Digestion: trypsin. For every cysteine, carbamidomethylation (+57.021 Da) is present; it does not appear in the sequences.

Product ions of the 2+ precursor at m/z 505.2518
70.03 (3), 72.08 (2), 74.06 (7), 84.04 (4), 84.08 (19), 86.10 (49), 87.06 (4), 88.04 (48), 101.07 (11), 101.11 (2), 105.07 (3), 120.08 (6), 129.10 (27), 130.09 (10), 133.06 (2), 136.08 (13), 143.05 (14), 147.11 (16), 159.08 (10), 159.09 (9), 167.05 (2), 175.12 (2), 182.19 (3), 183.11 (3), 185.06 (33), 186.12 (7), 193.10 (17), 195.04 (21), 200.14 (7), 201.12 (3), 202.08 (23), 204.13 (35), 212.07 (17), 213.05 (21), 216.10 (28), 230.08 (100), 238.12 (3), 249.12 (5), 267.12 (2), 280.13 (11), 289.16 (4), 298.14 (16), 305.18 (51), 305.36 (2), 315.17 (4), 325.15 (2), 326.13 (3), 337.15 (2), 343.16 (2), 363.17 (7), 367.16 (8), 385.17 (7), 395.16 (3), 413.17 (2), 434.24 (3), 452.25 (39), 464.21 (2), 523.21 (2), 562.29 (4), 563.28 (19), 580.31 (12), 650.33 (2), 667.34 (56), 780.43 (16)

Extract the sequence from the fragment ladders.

The precursor m/z of 505.2518 at charge 2+ translates to a neutral mass of 1008.489 Da.

Series: y; read from: C-terminus; start: water plus a proton (19.018):
y1 147.11: +128.09 = K
y2 204.13: +57.02 = G
y3 305.18: +101.05 = T
y4 452.25: +147.07 = F
y5 580.31: +128.06 = Q
y6 667.34: +87.03 = S
y7 780.43: +113.09 = L/I
Last y ion to whole peptide (MH+): 229.07 = a gap, perhaps D + N

The b ladder begins at 1.007 (a proton) and is read from the N-terminus:
b2 230.08: +229.07 = a gap, perhaps D + N
b3 343.16: +113.08 = L/I

Reading, N- to C-terminus: (229.07 Da)LSQFTGK (unresolved stretches are given as masses). Leu and Ile weigh the same, so both are written L.

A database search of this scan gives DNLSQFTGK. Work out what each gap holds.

229.07: DN, 229.070 by calculation
Peptide mass: 1008.488 Da (calculated).

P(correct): 99%
Annotated peaks: immonium T (74.06) | immonium Q-NH3 (84.04) | immonium K-NH3 (84.08) | immonium L/I (86.10) | immonium N (87.06) | a1 (88.04) | immonium Q (101.07) | immonium K (101.11) | immonium F (120.08) | y1-H2O (129.10) | y1-NH3 (130.09) | y1 (147.11) | int TG (159.08) | int LS-H2O (183.11) | y2-H2O (186.12) | int LS (201.12) | a2 (202.08) | y2 (204.13) | b2-H2O (212.07) | b2-NH3 (213.05) | int SQ (216.10) | b2 (230.08) | int FT (249.12) | y3 (305.18) | a3 (315.17) | b3-H2O (325.15) | b3-NH3 (326.13) | b3 (343.16) | int SQF (363.17) | b4-NH3 (413.17) | y4-H2O (434.24) | y4 (452.25) | int SQFT (464.21) | y5-H2O (562.29) | y5-NH3 (563.28) | y5 (580.31) | y6 (667.34) | y7 (780.43)